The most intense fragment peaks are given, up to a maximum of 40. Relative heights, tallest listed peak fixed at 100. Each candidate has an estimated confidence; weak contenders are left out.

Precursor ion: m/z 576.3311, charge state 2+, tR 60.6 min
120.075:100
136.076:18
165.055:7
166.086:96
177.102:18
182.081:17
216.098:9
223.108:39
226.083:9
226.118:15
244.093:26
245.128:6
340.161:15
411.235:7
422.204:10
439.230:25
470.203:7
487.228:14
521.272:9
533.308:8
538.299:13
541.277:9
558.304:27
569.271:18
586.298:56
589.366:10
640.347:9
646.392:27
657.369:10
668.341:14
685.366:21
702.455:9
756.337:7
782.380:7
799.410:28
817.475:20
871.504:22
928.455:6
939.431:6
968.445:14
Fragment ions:
182.08	y_1
646.39	b_6
871.50	b_8
136.08	imm(Y)
Call: LPPPLQPQVY
ID confidence: 90%
Competing matches: none
Modified residues: none
Molecular formula: C56H86N12O14
Precursor error: +7.8 ppm
Backbone bonds with an ion: 3 of 9
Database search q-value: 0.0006
Organism: Homo sapiens
Residues whose order the peaks leave open: L1-Q6, P7-Q8

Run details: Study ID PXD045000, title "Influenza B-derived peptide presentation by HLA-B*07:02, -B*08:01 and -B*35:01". Sample: Homo sapiens. Cryomilled cell lysis, HLA-I immunoaffinity purification with W6/32, acid elution, RP-HPLC fractionation pooled into 9 pools, iRT peptides spiked; DDA LC-MS/MS on Q Exactive Plus. Recorded for this sample: strain: C1R.B*35:01; material: B-lymphoblastoid cells; genotype: transfected with HLA-B*35:01; treatment: uninfected; extract: HLA class I peptides immunopurified with W6/32 antibody; fraction: pool 1. Keep in mind that nobody digested this sample with a protease before measuring it.